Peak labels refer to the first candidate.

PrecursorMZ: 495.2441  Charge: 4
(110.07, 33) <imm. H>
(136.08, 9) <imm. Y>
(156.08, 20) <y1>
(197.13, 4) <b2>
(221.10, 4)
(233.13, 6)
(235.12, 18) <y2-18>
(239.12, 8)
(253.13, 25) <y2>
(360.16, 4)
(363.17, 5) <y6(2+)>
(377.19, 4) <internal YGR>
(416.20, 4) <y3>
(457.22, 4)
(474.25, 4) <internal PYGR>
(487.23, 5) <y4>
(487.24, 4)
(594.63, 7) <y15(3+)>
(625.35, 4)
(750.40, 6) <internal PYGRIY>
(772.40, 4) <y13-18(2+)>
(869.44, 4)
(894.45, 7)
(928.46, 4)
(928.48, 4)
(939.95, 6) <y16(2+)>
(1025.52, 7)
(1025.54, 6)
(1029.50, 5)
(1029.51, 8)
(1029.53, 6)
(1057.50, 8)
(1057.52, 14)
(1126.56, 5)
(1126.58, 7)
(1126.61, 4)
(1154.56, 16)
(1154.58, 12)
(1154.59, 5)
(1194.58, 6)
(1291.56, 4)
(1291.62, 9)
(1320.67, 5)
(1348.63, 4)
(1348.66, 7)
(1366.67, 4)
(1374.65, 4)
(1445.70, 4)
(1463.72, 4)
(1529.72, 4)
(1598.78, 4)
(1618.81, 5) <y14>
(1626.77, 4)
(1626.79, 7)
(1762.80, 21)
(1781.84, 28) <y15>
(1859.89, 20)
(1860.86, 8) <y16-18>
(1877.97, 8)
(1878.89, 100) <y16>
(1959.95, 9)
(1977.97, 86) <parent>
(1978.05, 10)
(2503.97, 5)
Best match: VPYGRIYFAGEHTAYPH
Match confidence: 0.99
Molecular formula: C94H128N24O24
Calculated monoisotopic mass: 1976.9533 Da
Precursor error: -3.0 ppm
Share of listed intensity explained: 56%
Protein match: L-amino-acid oxidase (IL4I1, Q96RQ9)
Species: Homo sapiens
Residues the ladder does not order: G4-E11, H12-T13

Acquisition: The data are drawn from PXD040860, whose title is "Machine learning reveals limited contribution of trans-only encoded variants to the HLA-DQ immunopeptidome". The sample comes from Homo sapiens. Sample details: run type: fraction series; strain: IHW09100; material: HLA-homozygous B lymphoblastoid cells; medium: RPMI with 15% fetal bovine serum and sodium pyruvate; extract: HLA-DQ-bound peptides (SPVL3 antibody affinity eluate); fraction: RP-HPLC fraction 21. No digest: the peptides were measured without adding a protease. The spectra were recorded on TripleTOF 5600.